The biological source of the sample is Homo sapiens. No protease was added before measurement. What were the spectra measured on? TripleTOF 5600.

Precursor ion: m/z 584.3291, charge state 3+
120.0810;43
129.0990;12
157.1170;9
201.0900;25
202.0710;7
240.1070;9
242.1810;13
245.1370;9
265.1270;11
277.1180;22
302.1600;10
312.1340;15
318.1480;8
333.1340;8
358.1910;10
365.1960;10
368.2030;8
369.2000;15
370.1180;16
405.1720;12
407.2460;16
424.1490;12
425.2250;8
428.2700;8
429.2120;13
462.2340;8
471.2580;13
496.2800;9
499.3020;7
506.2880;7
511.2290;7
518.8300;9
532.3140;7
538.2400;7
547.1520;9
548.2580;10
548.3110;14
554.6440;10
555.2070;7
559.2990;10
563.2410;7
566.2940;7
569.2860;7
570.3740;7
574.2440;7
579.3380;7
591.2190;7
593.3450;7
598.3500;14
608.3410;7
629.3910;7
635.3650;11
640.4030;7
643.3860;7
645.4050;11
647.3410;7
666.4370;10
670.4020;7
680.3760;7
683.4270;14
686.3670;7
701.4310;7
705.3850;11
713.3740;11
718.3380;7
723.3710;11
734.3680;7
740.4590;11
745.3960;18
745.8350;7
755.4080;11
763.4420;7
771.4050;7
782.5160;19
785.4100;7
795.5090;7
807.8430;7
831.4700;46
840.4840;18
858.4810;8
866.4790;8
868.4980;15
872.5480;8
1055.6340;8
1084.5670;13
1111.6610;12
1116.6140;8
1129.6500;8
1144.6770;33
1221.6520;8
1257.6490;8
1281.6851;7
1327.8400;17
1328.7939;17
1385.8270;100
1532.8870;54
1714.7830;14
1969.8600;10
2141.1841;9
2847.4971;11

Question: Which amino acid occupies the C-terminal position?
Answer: Alanine [A].

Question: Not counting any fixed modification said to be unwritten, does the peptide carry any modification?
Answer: No, there is none to report.

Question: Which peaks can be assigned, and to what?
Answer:
y_15^2+ 840.4840
b_3^2+ 157.1170
b_5 570.3740
b_6 683.4270
b_7 782.5160
b_9^2+ 499.3020
b_10 1144.6770
b_11^2+ 629.3910
b_12 1328.7939
b_13 1385.8270
b_14 1532.8870
b_15^2+ 831.4700
y_2-18 201.0900
y_4-18 405.1720
b_6-17 666.4370
VTNF internal 462.2340
Imm-F 120.0810

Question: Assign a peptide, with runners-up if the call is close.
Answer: AKLKEIVTNFLAGFEA, probability 99%

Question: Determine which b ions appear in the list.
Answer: b3, b5, b6, b7, b9, b10, b11, b12, b13, b14 and b15.

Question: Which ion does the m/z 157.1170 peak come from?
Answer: m/z 157.1170 is identified as b_3^2+, representing the first 3 residues (AKL), charge 2+.

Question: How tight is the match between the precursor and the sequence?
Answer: Error -0.6 ppm vs. calculated m/z 584.3295.

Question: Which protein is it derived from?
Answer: ATP synthase F(1) complex subunit alpha, mitochondrial (ATP5F1A, P25705), residues 538 to 553.